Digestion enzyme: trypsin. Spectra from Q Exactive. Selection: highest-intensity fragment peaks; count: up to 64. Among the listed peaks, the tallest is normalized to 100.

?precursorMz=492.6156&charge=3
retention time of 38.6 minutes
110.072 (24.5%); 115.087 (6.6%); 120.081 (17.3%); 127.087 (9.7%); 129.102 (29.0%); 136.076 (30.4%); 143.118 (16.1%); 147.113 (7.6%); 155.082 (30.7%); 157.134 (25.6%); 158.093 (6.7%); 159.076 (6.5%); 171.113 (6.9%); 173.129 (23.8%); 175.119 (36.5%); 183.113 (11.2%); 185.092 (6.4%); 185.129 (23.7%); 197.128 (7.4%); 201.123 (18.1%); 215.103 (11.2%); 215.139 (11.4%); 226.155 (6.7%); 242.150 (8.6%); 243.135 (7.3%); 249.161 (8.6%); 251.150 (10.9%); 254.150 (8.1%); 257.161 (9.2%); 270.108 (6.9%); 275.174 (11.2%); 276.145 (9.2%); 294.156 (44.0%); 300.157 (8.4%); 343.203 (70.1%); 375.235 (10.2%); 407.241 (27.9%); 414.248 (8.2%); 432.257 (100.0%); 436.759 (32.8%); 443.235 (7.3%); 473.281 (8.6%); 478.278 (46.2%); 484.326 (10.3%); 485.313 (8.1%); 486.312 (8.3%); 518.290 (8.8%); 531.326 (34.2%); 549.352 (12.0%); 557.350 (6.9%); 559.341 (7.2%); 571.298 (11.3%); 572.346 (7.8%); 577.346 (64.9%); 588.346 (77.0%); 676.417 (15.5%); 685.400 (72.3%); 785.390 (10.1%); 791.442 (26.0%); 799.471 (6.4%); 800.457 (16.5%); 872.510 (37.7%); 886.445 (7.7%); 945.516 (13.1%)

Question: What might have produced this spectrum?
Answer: GVHLAVVDPGVGTVR, near certain

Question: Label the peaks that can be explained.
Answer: 432.26 = y4, 588.35 = y6, 685.40 = y7, 343.20 = y7++, 577.35 = b6, 478.28 = b5, 294.16 = b3, 175.12 = y1, 531.33 = y5, 155.08 = internal PG, 129.10 = a2, 407.24 = b4, 791.44 = b8, 157.13 = internal LA-CO, 110.07 = Imm-H, 173.13 = internal TV-CO, 185.13 = internal LA, 201.12 = internal TV, 143.12 = internal AV-CO, 676.42 = b7, 945.52 = b10, 549.35 = a6, 215.10 = internal VD, 183.11 = internal TV-H2O, 251.15 = internal HL, 375.24 = y3, 127.09 = internal PG-CO, 257.16 = y2-NH3, 276.15 = b3-H2O, 414.25 = y4-H2O, 254.15 = internal PGV, 559.34 = b6-H2O, 270.11 = internal DPG, 171.11 = internal AV, 158.09 = y1-NH3, 159.08 = internal GT

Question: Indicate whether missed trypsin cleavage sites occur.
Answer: None present.